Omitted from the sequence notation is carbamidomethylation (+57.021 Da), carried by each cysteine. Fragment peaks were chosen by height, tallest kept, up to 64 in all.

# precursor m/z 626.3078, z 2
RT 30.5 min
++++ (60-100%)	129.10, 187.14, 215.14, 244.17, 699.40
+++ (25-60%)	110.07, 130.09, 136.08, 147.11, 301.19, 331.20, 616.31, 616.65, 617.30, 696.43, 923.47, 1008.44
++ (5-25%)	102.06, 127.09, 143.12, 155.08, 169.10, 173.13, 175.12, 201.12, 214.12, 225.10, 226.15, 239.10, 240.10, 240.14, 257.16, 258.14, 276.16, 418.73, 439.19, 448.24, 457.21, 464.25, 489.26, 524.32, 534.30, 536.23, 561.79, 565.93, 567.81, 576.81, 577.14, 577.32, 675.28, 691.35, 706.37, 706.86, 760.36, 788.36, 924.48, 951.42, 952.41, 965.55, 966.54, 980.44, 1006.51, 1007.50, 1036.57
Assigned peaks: 147.11 -> y1 +K; 244.17 -> y2 +P; 301.19 -> y3 +G; 464.25 -> y4 +Y; 706.37 -> y6 +EL; 561.79 -> y9^2+ +REM; 675.28 -> b5; 788.36 -> b6 +L; 951.42 -> b7 +Y; 1008.44 -> b8 +G; 129.10 -> y1-H2O; 130.09 -> y1-NH3; 226.15 -> y2-H2O; 102.06 -> a1; 760.36 -> a6; 617.30 -> prec-H2O^2+; 136.08 -> imm(Y)
Peptide call: EREMELYGPK (prob. 99%)
Mods: none
Calculated monoisotopic mass: 1250.5965 Da
Precursor error: +3.6 ppm
Explained intensity: 39%
Bond coverage: 7 of 9
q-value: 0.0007
Protein's organism: Homo sapiens
Neutral mass: 1250.601 Da
Residues the ladder does not order: R2-M4

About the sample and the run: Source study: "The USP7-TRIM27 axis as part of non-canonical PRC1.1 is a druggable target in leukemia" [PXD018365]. The sample was sourced from Homo sapiens. The study examines how the deubiquitinase USP7 and TRIM27 contribute to the non-canonical PRC1.1 Polycomb complex in leukemia cells. GFP-tagged Polycomb subunits or USP7 were pulled down from K562 nuclear extracts, and interactors were quantified label-free. Pull-downs compared USP7 inhibitor (P22077) treatment with DMSO vehicle. Recorded for this sample: strain: K562; genotype: expressing GFP-RING1B; treatment: vehicle (DMSO); extract: GFP-Trap pull-down. The protease used was trypsin. The mass spectrometer used was Q Exactive, with HCD as the fragmentation method.